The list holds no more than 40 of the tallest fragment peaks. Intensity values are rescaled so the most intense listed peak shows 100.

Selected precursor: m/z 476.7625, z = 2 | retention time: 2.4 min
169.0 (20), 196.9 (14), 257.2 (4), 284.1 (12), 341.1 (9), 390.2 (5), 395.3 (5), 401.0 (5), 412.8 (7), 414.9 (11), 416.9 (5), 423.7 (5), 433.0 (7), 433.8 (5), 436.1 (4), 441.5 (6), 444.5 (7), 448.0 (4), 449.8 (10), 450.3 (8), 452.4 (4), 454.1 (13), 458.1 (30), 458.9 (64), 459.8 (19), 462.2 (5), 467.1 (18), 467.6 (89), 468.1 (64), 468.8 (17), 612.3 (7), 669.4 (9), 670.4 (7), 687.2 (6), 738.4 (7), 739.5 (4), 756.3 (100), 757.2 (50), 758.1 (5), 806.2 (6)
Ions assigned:
341.1  y3 +GHK
454.1  y4 +I
756.3  y7 +SSQ
196.9  b2 +PV
612.3  b6
806.2  b8 +GH
738.4  y7-H2O
169.0  a2
284.1  y2 or b3
669.4  y6 or b7
467.6  precursor-H2O²⁺
739.5  y7-H2O M+1
757.2  y7 M+1
Leading candidate: PVSSQIGHK
How sure: 90%
Modifications: none | Chemical formula: C41H69N13O13 | Theoretical neutral mass: 951.5138 Da | Share of listed intensity explained: 50% | Bonds covered: 4 of 8 | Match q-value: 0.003 | Precursor neutral mass: 951.510 Da | Specificity: one end was not made by the enzyme

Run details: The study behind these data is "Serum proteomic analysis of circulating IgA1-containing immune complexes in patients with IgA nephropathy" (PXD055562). Sample details: organism: Homo sapiens; material: blood serum; extract: polymeric IgA1 fraction. Protease for the digest: trypsin. Note that the instrument was LTQ Orbitrap Velos. Fragment masses are of low resolution, good to about 0.5 m/z.